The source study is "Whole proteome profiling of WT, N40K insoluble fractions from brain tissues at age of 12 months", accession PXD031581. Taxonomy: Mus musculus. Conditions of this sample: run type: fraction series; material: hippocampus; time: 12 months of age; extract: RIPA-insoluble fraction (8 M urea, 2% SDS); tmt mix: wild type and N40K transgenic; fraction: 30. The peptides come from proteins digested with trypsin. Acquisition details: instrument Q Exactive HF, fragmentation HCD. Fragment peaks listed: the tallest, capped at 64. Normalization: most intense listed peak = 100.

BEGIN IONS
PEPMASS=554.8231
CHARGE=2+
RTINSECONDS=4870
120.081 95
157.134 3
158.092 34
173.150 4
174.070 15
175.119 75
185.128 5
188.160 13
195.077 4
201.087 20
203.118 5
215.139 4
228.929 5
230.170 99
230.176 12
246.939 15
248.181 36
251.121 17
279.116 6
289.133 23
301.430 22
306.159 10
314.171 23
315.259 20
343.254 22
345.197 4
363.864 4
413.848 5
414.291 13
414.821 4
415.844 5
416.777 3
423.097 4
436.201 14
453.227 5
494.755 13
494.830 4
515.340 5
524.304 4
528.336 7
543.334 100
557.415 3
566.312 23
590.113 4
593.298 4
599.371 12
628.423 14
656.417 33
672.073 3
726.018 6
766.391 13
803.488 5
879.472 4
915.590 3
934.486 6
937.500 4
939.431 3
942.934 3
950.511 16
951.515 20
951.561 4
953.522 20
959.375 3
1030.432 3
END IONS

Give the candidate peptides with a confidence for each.
[+229.1629]-IAEIFMR, 99%

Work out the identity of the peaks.
| m/z | ion |
|---|---|
| 120.081 | Imm-F |
| 158.092 | y1-NH3 |
| 175.119 | y1 |
| 201.087 | int. AE |
| 230.170 | intact tag |
| 251.121 | int. FM-CO |
| 279.116 | int. FM |
| 289.133 | y2-NH3 |
| 306.159 | y2 |
| 314.171 | int. AEI |
| 315.259 | a1 |
| 343.254 | b1 |
| 414.291 | b2 |
| 436.201 | y3-NH3 |
| 453.227 | y3 |
| 515.340 | a3 |
| 543.334 | b3 |
| 566.312 | y4 |
| 628.423 | a4 |
| 656.417 | b4 |
| 766.391 | y6 |
| 803.488 | b5 |